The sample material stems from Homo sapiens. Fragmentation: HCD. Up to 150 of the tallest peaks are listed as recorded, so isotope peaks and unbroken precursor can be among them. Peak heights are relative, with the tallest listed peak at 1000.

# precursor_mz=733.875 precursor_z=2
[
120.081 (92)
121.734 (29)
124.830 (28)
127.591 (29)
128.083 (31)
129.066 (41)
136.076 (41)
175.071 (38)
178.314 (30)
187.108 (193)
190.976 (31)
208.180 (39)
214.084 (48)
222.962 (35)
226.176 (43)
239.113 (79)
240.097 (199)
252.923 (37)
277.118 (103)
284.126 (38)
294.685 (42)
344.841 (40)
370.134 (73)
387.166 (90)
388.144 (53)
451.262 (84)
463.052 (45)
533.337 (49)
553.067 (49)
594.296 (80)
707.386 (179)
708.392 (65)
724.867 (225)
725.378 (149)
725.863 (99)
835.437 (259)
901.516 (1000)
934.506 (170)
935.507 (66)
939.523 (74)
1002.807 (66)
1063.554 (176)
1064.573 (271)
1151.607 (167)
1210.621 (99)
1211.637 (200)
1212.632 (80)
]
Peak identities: y4 (594.296), y5 (707.386), y6 (835.437), y7 (934.506), y8 (1063.554), y9 (1210.621), b2-H2O (239.113), b2-NH3 (240.097), b3-NH3 (387.166), precursor-H2O(2+) (724.867), imm F (120.081), imm Y (136.076), y5 isotope (708.392), y7 isotope (935.507)
Match: QQFEVQLQQYR (prob. 0.99)
Molecular formula: C65H99N19O20 | Explained intensity: 35% | Organism: Homo sapiens | Observed mass: 1465.735 Da